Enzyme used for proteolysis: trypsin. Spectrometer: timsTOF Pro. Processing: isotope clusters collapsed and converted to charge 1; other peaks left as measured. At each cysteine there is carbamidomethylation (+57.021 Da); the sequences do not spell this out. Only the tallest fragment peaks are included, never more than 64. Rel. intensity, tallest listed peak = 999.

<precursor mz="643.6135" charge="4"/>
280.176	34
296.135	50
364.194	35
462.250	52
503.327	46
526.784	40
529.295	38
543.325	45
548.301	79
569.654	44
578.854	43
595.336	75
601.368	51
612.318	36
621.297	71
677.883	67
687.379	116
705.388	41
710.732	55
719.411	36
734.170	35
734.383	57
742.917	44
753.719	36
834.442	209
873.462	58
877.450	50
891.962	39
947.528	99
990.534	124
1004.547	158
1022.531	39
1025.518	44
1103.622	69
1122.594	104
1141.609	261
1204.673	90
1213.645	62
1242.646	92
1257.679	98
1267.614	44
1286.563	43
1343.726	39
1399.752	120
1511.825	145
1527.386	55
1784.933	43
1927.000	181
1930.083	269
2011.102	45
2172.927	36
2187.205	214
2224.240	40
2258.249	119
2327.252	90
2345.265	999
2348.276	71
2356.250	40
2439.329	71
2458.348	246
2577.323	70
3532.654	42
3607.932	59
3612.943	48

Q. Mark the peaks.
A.
296.14	int. THG
543.33	y5
687.38	y7
710.73	y20+++
834.44	y8
947.53	y9
1004.55	y10
1103.62	b11
1141.61	y11
1242.65	y12
2011.10	b20-H2O
2187.21	y21
2258.25	y22
2327.25	y23-H2O
2345.27	y23
2458.35	y24

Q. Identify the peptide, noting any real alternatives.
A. LLSAGATRVYAILTHGIFSGPAISR, 0.99

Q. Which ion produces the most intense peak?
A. For m/z 2345.265, the assignment is y23: the last 23 residues (SAGATRVYAILTHGIFSGPAISR), charge 1+.

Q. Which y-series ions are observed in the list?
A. y5, y7, y8, y9, y10, y11, y12, y20, y21, y22, y23 and y24.

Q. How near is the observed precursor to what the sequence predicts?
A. Calculation gives m/z 643.6156, hence an error of -3.3 ppm.